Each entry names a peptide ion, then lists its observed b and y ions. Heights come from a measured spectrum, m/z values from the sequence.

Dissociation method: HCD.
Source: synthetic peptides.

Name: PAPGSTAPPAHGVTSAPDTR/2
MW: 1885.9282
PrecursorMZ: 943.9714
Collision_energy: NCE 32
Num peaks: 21
169.0972 5 b2
175.1190 5 y1
276.1666 49 y2
323.1714 4 b4
410.2034 5 b5
488.2463 6 y4
511.2511 4 b6
582.2882 13 b7
653.3309 65 y13^2
688.8495 5 y14^2
747.3632 5 y7
846.4316 4 y8
859.9265 100 y18^2
895.4450 11 y19^2
903.4531 13 y9
1040.5120 12 y10
1208.6018 17 y12
1305.6545 80 y13
1376.6917 7 y14
1477.7394 6 y15
1611.7761 5 b18

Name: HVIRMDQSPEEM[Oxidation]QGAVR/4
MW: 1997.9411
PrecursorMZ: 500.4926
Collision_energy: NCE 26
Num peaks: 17
175.1190 19 y1
237.1346 11 b2
274.1874 6 y2
339.1736 12 y6^2
345.2245 13 y3
376.6972 5 b6^2
402.2459 100 y4
440.7265 6 b7^2
484.2426 61 b8^2
490.5552 5 b12^3
530.3045 72 y5
532.7689 4 b9^2
597.2902 68 b10^2
661.8115 73 b11^2
677.3399 10 y6
735.3292 21 b12^2
967.4778 6 b8

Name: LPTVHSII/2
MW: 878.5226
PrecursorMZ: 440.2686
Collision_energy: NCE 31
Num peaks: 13
132.1019 67 y1
211.1441 22 b2
245.1860 18 y2
274.6632 16 b5^2
318.1792 33 b6^2
374.7213 11 b7^2
383.7265 100 y7^2
469.2769 44 y4
548.3191 9 b5
635.3511 59 b6
669.3930 35 y6
748.4352 18 b7
766.4457 63 y7

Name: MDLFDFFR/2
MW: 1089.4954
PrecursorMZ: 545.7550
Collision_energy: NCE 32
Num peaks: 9
175.1190 31 y1
247.0747 91 b2
322.1874 8 y2
360.1588 23 b3
469.2558 81 y3
584.2827 89 y4
731.3511 100 y5
844.4352 40 y6
959.4622 50 y7